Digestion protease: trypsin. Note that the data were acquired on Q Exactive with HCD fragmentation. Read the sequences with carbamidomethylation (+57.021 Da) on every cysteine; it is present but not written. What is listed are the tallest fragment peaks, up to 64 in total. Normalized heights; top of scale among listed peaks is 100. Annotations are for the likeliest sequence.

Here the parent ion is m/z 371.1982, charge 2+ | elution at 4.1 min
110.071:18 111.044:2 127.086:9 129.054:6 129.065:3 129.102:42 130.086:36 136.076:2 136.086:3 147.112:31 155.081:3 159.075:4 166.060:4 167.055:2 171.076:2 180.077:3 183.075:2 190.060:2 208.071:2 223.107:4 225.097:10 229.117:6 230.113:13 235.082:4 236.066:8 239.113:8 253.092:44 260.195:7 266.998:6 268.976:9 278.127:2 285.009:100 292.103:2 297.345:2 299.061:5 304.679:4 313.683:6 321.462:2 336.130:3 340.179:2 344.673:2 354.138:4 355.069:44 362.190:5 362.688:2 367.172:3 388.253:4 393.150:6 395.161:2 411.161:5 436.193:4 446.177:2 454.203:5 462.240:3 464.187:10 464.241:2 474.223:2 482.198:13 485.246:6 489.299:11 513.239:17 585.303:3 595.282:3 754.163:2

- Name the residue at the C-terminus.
  The residue is lysine (K).

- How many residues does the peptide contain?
  7 residues long.

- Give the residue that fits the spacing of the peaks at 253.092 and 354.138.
  Observed difference: 101.046. Matching residue: threonine (T). Residue mass: 101.048.

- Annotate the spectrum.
  y1 147.112
y2 260.195
y4 388.253
y5 489.299
y6 2+ 313.683
b2 253.092
b3 354.138
b4 411.161
b5 482.198
b6 595.282
y1-H2O 129.102
y1-NH3 130.086
y6-H2O 2+ 304.679
b2-H2O 235.082
b3-H2O 336.130
b4-H2O 393.150
b5-H2O 464.187
a2 225.097
a5 454.203
parent-H2O 2+ 362.190
parent-NH3 2+ 362.688
int TGA 230.113
int HTGA 367.172
H immonium 110.071

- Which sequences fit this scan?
  DHTGALK
Match probability: 99%
Also possible: none found

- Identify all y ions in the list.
  y1, y2, y4, y5 and y6.